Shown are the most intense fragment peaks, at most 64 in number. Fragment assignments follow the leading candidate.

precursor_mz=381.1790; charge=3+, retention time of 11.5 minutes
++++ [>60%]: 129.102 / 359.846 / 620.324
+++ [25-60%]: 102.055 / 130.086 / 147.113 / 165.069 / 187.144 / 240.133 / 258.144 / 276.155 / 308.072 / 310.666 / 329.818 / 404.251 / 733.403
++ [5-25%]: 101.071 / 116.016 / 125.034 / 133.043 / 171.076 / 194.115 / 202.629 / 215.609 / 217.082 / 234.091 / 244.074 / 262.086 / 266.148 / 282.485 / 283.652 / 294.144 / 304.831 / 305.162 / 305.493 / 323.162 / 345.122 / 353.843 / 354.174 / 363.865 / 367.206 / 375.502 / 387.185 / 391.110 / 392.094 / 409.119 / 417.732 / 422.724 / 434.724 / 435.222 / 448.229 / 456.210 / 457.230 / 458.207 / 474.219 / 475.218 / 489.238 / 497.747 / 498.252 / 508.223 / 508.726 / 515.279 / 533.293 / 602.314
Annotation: y1 at 147.113, y2 at 276.155, y3 at 404.251, y3++ at 202.629, y4 at 533.293, y5 at 620.324, y5++ at 310.666, y6 at 733.403, y6++ at 367.206, y7++ at 417.732, y8++ at 497.747, b2 at 308.072, b3 at 409.119, y1-H2O at 129.102, y1-NH3 at 130.086, y2-H2O at 258.144, y3-NH3++ at 194.115, y4-H2O at 515.279, y5-H2O at 602.314, y8-NH3++ at 489.238, b2-CH4SO at 244.074, b3-CH4SO at 345.122, b3-H2O at 391.110, b4-CH4SO at 458.207, prec-CH4SO+++ at 359.846, prec-NH3+++ at 375.502, internal EKE at 387.185, internal SEKE at 474.219, immonium E at 102.055, immonium C(cam) at 133.043, y8++ iso1 at 498.252
Best candidate: M[Oxidation]C[Carbamidomethyl]TLSEKEK
Certainty: near certain, 99%
Mods: oxidation on M1 and carbamidomethylation on C2
Molecular formula: C45H80N12O18S2
Calculated mass: 1140.5155 Da
Mass error: -0.3 ppm
Matched intensity: 63%
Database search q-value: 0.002
Specificity: one end was not made by the enzyme
Order not shown by the fragments: none

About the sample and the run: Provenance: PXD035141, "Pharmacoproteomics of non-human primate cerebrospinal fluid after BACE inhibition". The analysed material came from Macaca mulatta. The sample: material: cerebrospinal fluid. Proteolysis: trypsin. Recorded with HCD fragmentation (instrument: Q Exactive).